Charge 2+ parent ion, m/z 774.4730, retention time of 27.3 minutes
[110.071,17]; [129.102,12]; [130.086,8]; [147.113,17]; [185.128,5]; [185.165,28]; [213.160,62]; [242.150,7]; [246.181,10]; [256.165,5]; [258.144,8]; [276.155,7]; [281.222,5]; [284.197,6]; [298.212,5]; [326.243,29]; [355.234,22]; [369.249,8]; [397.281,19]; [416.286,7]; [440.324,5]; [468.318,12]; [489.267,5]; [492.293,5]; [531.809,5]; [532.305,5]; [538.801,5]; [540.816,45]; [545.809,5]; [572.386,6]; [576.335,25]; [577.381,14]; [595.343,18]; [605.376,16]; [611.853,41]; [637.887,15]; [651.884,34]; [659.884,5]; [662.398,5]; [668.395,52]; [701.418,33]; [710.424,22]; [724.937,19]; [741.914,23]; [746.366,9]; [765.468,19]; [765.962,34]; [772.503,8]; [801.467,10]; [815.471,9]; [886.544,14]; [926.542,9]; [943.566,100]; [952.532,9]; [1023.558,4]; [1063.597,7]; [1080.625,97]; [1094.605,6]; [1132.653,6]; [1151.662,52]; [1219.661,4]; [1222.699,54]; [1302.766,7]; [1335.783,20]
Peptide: VLIAAHGNSLRGIVK
Estimated confidence: 0.99
Theoretical neutral mass: 1546.9307 Da
Mass error: +0.5 ppm
Residues whose order the peaks leave open: S9-L10
Assignments: y(1) +K = 147.113 | y(2) +V = 246.181 | y(4) +GI = 416.286 | y(5) +R = 572.386 | y(7) +SL = 772.503 | y(8) +N = 886.544 | y(9) +G = 943.566 | y(10) +H = 1080.625 | y(10)^2 = 540.816 | y(11) +A = 1151.662 | y(11)^2 = 576.335 | y(12) +A = 1222.699 | y(12)^2 = 611.853 | y(13) +I = 1335.783 | y(13)^2 = 668.395 | y(14)^2 +L = 724.937 | b(2) +VL = 213.160 | b(3) +I = 326.243 | b(4) +A = 397.281 | b(5) +A = 468.318 | b(6) +H = 605.376 | b(7) +G = 662.398 | b(11) = 1132.653 | b(12)^2 +G = 595.343 | b(13) +I = 1302.766 | b(13)^2 = 651.884 | b(14)^2 +V = 701.418 | y(1)-H2O = 129.102 | y(1)-NH3 = 130.086 | y(9)-NH3 = 926.542 | y(10)-NH3 = 1063.597 | y(10)-H2O^2 = 531.809 | y(10)-NH3^2 = 532.305 | y(13)-NH3^2 = 659.884 | a(2) = 185.165 | a(5) = 440.324 | a(6) = 577.381 | precursor-H2O^2 = 765.468 | precursor-NH3^2 = 765.962 | internal IA = 185.128 | internal IAA = 256.165 | internal LIA = 298.212 | internal LIAA = 369.249 | immonium H = 110.071

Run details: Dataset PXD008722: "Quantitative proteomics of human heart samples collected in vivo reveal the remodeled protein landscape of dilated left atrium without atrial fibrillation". Source organism: Homo sapiens. Sample conditions: material: right atrium biopsy; clinical group: mitral valve regurgitation; fraction: 6. The proteins underwent trypsin digestion. The instrument in this experiment was Q Exactive; ions were fragmented by HCD.